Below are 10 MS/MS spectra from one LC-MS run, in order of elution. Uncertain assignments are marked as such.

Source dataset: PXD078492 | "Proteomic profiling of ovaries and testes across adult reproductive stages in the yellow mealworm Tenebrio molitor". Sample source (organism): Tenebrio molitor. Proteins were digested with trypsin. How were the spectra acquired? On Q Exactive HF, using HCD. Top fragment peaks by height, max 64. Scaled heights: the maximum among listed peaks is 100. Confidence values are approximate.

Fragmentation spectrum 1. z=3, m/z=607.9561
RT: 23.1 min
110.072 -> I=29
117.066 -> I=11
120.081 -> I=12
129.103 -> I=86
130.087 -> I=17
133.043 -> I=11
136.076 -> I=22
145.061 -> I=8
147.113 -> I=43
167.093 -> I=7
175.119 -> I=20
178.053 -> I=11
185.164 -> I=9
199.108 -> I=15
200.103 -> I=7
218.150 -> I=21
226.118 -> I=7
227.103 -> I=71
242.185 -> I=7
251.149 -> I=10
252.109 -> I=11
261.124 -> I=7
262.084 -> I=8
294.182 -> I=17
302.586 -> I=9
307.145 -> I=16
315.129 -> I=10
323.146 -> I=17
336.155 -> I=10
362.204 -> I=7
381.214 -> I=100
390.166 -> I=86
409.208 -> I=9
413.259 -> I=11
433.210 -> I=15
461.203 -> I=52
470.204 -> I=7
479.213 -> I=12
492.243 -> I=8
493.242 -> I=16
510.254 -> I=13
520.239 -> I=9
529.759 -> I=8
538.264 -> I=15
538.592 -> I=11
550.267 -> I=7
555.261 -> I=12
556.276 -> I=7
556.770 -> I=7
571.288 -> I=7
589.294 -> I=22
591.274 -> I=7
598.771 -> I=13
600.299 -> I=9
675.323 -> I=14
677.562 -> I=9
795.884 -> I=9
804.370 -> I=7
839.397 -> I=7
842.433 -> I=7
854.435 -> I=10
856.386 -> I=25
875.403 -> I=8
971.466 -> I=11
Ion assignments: immonium H = 110.072, a2 = 117.066, immonium F = 120.081, y1-H2O = 129.103, y1-NH3 = 130.087, immonium Y = 136.076, b2 = 145.061, y1 = 147.113, y3 = 362.204, y4-H2O = 538.264, y4 = 556.276, y11++ = 675.323, y14++ = 795.884, y15++ = 839.397
What it could be: {"GSSGAIHSTGFTYH(+57.02)SQK": "long shot"}

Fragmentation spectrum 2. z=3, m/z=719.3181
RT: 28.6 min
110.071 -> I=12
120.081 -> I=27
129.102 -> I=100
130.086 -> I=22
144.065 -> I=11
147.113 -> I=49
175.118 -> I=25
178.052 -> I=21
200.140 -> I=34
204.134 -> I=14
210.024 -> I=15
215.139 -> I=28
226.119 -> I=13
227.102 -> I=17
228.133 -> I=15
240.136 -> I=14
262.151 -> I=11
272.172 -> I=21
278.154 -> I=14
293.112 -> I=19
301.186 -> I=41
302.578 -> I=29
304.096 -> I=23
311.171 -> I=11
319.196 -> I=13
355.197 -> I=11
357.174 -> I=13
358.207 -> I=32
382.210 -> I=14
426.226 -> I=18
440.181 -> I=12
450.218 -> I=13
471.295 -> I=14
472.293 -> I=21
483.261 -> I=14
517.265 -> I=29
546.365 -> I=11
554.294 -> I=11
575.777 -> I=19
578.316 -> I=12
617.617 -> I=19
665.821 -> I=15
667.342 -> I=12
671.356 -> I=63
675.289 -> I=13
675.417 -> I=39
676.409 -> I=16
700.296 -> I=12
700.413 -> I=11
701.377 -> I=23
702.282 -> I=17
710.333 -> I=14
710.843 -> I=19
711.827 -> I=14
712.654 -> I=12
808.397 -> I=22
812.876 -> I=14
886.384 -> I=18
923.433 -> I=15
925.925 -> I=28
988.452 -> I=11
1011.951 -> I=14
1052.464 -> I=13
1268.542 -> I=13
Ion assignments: y1-H2O = 129.102, y1-NH3 = 130.086, y1 = 147.113, b3 = 304.096, int(PEK) = 355.197, y4 = 450.218, y5 = 578.316, y16+++ = 617.617, prec-H2O+++ = 712.654, y7 = 808.397, y14++ = 812.876, b8 = 886.384, y8 = 923.433, y16++ = 925.925, y18++ = 1011.951, y9 = 1052.464, y11 = 1268.542
What it could be: {"MGDPEKEVSEEDTEKSSEK at M+2": "near certain"}
Elemental formula: C86H140N22O40S; Explained intensity: 31%; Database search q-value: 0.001; Order taken from the database: G2-D3, P4-E5, K6-V8, S9-E10, T13-E14, S16-E18

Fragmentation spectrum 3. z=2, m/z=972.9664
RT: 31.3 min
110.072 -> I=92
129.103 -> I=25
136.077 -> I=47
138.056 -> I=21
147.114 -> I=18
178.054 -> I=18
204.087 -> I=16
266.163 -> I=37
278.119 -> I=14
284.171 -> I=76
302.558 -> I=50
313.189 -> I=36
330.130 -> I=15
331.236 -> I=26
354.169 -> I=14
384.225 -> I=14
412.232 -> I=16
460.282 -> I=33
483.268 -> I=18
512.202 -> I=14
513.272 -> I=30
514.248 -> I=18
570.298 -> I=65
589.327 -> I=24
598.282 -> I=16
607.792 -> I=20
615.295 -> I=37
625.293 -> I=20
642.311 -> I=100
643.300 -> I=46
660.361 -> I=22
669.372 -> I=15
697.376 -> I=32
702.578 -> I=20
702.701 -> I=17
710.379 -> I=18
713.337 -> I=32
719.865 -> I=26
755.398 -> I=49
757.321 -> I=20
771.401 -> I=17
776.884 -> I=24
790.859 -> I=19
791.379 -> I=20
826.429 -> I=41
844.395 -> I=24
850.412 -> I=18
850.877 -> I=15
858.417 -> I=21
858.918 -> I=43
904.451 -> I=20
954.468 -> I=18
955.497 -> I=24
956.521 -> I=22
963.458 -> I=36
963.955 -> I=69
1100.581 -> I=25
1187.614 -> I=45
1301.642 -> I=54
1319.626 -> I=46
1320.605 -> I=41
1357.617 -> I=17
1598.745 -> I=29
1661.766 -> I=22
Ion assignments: immonium H = 110.072, y1-H2O = 129.103, immonium Y = 136.077, y1 = 147.114, y2-H2O = 266.163, y2 = 284.171, y3 = 412.232, y4 = 483.268, y10-H2O++ = 513.272, y5 = 570.298, y13-H2O++ = 642.311, y6 = 669.372, y14++ = 719.865, b6 = 757.321, y15++ = 776.884, y16++ = 858.417, y16++ iso1 = 858.918, y9 = 956.521, prec-H2O++ = 963.458, prec-NH3++ = 963.955, y11 = 1100.581, y12 = 1187.614, y13 = 1301.642, b13-NH3 = 1357.617
What it could be: {"LDYNHNSGSSLSVSAQHK at M+1": "near certain"}
Elemental formula: C81H126N26O30; Explained intensity: 49%; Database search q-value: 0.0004; Order taken from the database: L1-D2, G8-S9, S10-S12

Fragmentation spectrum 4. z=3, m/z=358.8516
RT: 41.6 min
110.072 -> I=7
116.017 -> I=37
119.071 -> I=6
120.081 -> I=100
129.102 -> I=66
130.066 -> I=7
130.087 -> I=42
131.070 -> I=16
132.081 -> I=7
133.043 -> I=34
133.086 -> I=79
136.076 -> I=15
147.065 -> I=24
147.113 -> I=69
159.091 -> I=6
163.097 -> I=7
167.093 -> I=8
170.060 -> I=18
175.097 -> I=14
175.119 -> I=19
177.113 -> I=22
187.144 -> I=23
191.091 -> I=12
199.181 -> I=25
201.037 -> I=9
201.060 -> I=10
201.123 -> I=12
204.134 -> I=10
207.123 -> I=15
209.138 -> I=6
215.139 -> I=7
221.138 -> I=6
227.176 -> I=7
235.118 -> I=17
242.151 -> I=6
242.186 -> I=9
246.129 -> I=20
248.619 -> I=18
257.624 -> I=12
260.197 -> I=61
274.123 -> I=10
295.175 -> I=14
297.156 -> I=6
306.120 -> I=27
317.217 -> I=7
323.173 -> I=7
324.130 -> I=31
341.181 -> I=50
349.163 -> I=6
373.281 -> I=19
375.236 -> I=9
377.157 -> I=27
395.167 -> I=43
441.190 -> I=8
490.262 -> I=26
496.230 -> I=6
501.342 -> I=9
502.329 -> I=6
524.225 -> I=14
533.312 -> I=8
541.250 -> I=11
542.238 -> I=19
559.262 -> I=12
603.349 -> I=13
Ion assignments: immonium H = 110.072, immonium F = 120.081, y1-H2O = 129.102, y1-NH3 = 130.087, immonium C(cam) = 133.043, y1 = 147.113, y3++ = 187.144, y2-H2O = 242.186, y2 = 260.197, b2-H2O = 306.120, b2 = 324.130, y3 = 373.281, b3-H2O = 377.157, b3 = 395.167, b4-H2O = 524.225, y4 = 533.312, b4 = 542.238
What it could be: {"EH(+57.02)AFC(+57.02)ILK": "long shot", "(+57.02)-EHAFC(+57.02)ILK": "long shot", "E(+57.02)HAFC(+57.02)ILK": "long shot"}
These differ only in where the modification sits.

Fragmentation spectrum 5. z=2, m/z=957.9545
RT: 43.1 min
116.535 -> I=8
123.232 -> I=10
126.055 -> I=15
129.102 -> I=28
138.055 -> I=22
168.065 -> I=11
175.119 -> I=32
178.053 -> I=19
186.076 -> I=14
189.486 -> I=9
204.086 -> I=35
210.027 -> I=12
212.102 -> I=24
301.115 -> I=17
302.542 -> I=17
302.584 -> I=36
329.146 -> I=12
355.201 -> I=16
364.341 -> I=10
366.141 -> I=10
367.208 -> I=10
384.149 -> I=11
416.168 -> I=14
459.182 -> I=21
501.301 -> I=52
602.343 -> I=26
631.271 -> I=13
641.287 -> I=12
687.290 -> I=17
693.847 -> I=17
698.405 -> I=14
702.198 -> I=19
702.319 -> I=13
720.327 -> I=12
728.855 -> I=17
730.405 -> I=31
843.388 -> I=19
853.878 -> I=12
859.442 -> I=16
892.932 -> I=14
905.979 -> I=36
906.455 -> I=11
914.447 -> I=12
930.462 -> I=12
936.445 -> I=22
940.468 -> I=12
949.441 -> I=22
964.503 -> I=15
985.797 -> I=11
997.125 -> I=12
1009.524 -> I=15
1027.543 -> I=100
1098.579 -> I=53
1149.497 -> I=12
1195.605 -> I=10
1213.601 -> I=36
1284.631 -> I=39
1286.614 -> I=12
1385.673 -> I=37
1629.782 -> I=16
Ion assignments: y1-H2O = 129.102, b2-H2O = 212.102, int(GGDA) = 301.115, int(VGGD) = 329.146, b5 = 459.182, y4 = 501.301, y5 = 602.343, b7 = 631.271, b8 = 702.319, y15++ = 728.855, y7 = 730.405, y18++ = 843.388, y8 = 859.442, y19++ = 892.932, prec-NH3++ = 949.441, y10-H2O = 1009.524, y10 = 1027.543, y11 = 1098.579, y12-H2O = 1195.605, y12 = 1213.601, y13 = 1284.631, y14 = 1385.673
What it could be: {"(+43.01)-SVGGDATADAPAEGATPEKK": "very likely"}
Elemental formula: C78H127N23O33; Explained intensity: 51%; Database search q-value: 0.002; Order taken from the database: G3-D5, P11-A12, G14-A15, P17-K20

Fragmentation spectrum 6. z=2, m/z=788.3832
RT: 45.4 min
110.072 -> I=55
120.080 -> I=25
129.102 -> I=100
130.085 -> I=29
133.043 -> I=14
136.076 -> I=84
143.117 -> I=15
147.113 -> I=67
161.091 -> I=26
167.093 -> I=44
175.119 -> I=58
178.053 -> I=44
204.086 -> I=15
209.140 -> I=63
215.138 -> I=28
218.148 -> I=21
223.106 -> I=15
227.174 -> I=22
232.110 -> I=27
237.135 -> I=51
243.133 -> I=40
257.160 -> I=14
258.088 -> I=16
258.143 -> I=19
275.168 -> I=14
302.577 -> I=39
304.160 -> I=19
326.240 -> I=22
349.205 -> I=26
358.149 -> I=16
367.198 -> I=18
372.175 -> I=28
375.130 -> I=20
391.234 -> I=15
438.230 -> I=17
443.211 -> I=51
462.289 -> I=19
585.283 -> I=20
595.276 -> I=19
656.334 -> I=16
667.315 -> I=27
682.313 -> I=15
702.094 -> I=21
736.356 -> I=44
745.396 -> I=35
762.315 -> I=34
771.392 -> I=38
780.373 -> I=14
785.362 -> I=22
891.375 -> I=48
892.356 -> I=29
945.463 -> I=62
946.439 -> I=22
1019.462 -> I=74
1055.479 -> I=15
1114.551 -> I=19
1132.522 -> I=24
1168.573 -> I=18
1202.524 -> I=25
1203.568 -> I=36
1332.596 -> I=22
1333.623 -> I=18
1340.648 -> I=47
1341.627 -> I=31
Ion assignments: y1 = 175.119, a2 = 215.138, b2 = 243.133, y2 = 304.160, b3 = 372.175, b4 = 443.211, y6 = 762.315, y7 = 891.375, y8 = 1019.462, y9-H2O = 1114.551, y10 = 1203.568
What it could be: {"IEEAIKEAEEEER at M+1": "near certain"}
Elemental formula: C65H107N17O28; Explained intensity: 22%; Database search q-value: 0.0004; Order taken from the database: I1-E2, A8-E11

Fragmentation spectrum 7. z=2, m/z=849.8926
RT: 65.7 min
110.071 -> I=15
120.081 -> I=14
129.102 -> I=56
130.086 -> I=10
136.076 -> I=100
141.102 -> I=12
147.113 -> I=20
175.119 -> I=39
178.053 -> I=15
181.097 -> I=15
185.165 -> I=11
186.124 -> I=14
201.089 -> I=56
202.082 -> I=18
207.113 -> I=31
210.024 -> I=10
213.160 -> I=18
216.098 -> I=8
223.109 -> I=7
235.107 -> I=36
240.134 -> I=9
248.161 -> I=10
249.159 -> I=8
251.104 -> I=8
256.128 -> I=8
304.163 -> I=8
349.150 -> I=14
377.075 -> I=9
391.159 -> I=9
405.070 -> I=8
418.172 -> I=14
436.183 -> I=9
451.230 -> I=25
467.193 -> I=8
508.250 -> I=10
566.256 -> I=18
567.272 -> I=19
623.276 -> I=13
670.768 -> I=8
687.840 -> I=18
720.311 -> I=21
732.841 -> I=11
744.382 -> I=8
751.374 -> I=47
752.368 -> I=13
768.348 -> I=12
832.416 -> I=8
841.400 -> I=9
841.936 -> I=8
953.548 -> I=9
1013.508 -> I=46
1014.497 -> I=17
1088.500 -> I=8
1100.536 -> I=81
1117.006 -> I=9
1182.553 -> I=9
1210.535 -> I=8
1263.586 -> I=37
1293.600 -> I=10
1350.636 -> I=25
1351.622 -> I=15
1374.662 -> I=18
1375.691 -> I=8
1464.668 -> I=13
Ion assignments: immonium F = 120.081, immonium Y = 136.076, y1 = 175.119, int(NS) = 202.082, a2 = 207.113, int(SY-CO) = 223.109, b2 = 235.107, int(SY) = 251.104, y2 = 304.163, b3 = 349.150, b4-H2O = 418.172, b4 = 436.183, y3 = 451.230, y4 = 623.276, y11++ = 732.841, y5 = 751.374, y12++ = 768.348, y7 = 1013.508, y8 = 1100.536, y9 = 1263.586, y10 = 1350.636, y11 = 1464.668
What it could be: {"YANSYSYVKD(+57.02)FER": "toss-up", "YANSYSYVK(+57.02)DFER": "long shot"}
These differ only in where the modification sits.

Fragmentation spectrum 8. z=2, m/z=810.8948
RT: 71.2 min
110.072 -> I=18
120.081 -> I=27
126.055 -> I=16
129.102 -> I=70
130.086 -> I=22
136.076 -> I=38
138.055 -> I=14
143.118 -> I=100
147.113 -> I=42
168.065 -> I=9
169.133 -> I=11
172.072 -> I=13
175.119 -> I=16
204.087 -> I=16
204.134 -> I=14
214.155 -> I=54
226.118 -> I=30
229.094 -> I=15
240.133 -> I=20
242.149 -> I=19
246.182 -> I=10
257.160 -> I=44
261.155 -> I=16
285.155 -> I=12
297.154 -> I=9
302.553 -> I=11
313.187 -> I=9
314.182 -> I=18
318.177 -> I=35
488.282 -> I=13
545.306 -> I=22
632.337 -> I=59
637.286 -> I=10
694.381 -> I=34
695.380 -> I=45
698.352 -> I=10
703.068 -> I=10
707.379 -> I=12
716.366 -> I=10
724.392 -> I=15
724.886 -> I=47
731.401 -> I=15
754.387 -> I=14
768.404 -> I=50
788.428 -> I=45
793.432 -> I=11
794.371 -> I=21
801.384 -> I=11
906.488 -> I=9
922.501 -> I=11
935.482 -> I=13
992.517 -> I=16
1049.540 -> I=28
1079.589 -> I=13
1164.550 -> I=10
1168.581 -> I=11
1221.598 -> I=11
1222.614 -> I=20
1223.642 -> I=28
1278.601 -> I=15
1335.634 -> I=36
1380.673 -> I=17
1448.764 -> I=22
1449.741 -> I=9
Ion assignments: immonium F = 120.081, y1-H2O = 129.102, y1-NH3 = 130.086, y1 = 147.113, b3 = 172.072, y2 = 204.134, a4 = 257.160, y3 = 261.155, b4 = 285.155, y4 = 318.177, y6 = 488.282, y7 = 545.306, y8 = 632.337, y9 = 731.401, y10 = 788.428, prec-H2O++ = 801.384, y11 = 935.482, y12 = 992.517, y13 = 1049.540, y14 = 1164.550, y15 = 1221.598, y16 = 1278.601, y17 = 1335.634
What it could be: {"GGGIGGGDGGFGVSGGLGGGK at M+1": "near certain"}
Elemental formula: C67H106N22O25; Explained intensity: 41%; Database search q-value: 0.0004; Order taken from the database: G16-L17

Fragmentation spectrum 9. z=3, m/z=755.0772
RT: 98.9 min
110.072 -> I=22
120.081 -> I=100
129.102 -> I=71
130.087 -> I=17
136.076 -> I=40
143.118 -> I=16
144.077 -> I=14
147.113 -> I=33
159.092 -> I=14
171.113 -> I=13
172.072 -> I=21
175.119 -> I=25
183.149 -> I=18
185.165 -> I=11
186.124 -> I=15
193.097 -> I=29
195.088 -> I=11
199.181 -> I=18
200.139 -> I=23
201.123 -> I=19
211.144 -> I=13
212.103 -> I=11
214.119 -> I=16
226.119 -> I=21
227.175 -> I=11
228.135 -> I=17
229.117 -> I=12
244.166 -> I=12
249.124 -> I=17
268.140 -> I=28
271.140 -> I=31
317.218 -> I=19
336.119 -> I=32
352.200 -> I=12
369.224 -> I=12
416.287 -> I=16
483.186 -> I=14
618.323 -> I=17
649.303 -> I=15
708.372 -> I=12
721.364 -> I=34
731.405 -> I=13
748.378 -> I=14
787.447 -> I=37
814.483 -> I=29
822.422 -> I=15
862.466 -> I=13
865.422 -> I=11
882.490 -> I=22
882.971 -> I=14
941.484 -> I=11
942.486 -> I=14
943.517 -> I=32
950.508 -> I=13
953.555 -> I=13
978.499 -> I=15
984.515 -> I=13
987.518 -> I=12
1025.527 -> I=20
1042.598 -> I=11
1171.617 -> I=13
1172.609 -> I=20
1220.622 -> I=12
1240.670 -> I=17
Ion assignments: immonium H = 110.072, y1-H2O = 129.102, y1-NH3 = 130.087, a2 = 144.077, y1 = 147.113, b2 = 172.072, b3 = 271.140, y3 = 317.218, y4 = 416.287, y8 = 814.483, b8 = 865.422, y9 = 943.517, a9 = 950.508, b9 = 978.499, y18-H2O++ = 987.518, y10 = 1042.598, y11 = 1171.617, b11 = 1220.622
What it could be: {"NGVLTDHQLLEVEGQNVVGLK at M+1": "near certain"}
Elemental formula: C98H164N28O33; Explained intensity: 30%; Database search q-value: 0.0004; Order taken from the database: N1-G2, L4-Q8, G14-V17, G19-L20

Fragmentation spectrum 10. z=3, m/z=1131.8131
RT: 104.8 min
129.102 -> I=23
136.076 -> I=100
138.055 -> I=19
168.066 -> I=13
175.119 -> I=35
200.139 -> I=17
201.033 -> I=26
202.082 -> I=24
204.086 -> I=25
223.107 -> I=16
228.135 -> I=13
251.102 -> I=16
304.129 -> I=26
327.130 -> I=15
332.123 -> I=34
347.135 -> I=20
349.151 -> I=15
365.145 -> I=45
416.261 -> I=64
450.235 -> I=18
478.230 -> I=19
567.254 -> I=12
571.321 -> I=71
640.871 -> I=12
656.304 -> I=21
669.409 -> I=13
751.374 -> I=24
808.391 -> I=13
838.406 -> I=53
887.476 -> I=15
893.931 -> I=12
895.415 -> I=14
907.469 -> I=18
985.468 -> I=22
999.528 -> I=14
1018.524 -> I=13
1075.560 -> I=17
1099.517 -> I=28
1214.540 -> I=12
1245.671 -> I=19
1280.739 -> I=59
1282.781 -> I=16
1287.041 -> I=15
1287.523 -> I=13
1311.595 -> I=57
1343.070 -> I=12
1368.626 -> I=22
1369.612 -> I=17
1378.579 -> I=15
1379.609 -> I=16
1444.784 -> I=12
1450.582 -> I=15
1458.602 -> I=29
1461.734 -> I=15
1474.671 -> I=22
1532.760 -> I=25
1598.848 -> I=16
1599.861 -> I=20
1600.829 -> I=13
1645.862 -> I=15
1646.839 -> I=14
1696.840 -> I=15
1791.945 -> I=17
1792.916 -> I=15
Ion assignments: immonium Y = 136.076, y1 = 175.119, int(NL-CO) = 200.139, int(SN) = 202.082, a2 = 223.107, int(NL) = 228.135, b2 = 251.102, int(PDN) = 327.130, b3-H2O = 347.135, int(NFS) = 349.151, b3 = 365.145, y4 = 416.261, a4 = 450.235, b4 = 478.230, y12++ = 656.304, y7 = 751.374, y8 = 838.406, y9 = 985.468, y10 = 1099.517, y11 = 1214.540, b10-H2O = 1287.523, y12 = 1311.595, y22++ = 1343.070, y23++ = 1378.579, y24++ = 1458.602, y13 = 1474.671
What it could be: {"YSNLC(+57.02)ALC(+57.02)EH(+57.02)PEIC(+57.02)DYPDNFSGYDGALR": "toss-up", "YSNLC(+57.02)ALC(+57.02)E(+57.02)HPEIC(+57.02)DYPDNFSGYDGALR": "long shot", "YSNLC(+57.02)ALC(+57.02)EHPE(+57.02)IC(+57.02)DYPDNFSGYDGALR": "long shot", "YSNLC(+57.02)ALC(+57.02)EHPEIC(+57.02)D(+57.02)YPDNFSGYDGALR": "long shot"}
These differ only in where the modification sits.